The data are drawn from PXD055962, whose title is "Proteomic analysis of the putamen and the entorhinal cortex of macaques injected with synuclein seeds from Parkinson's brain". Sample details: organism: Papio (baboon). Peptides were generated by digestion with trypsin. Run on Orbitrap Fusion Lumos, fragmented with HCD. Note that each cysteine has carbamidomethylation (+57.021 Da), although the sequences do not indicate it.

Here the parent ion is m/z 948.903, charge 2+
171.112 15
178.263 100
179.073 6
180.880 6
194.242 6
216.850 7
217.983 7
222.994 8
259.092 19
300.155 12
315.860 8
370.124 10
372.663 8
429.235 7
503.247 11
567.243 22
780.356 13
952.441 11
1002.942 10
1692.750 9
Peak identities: 567.243: y5 | 780.356: y7 | 952.441: y9 | 171.112: b2 | 300.155: b3 | 503.247: y5-CH4SO
Best match: AVEEEEEETANVGM(ox)SEK (0.90)
Modifications: oxidation on M14; Matched intensity: 28%; Bonds covered: 5 of 16; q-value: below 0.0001; Protein match: Microtubule associated protein 1A (MAP1A, A0A096NSP2); Position in protein: 937-953; Precursor neutral mass: 1895.791 Da